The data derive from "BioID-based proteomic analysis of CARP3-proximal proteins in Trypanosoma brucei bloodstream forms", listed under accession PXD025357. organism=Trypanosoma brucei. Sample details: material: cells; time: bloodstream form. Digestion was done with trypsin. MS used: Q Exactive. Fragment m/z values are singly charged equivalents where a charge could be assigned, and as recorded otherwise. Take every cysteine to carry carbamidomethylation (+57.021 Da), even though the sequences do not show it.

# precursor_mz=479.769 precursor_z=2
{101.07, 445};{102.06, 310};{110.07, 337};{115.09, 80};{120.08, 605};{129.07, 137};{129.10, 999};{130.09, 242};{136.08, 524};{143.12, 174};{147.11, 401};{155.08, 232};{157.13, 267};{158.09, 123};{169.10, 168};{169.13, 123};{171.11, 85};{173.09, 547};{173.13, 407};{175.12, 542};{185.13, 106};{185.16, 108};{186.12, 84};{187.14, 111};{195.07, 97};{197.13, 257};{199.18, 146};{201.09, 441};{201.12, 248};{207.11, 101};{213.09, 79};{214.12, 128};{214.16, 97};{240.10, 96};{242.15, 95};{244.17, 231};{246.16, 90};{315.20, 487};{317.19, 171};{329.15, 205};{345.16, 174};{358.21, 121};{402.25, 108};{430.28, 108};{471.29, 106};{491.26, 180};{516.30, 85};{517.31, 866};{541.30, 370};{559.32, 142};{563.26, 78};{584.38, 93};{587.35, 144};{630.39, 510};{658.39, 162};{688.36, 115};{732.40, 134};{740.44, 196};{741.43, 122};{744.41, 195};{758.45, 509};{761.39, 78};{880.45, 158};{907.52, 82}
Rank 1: AEQISLAAR
Confidence in the match: confident, 99%
Other possibilities: none found
Formula: C40H71N13O14
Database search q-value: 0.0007
Observed mass: 957.523 Da
Fragment matches:
175.12: y1
246.16: y2
317.19: y3
430.28: y4
517.31: y5
630.39: y6
758.45: y7
201.09: b2
329.15: b3
158.09: y1-NH3
740.44: y7-H2O
741.43: y7-NH3
173.09: a2
101.07: immonium Q
102.06: immonium E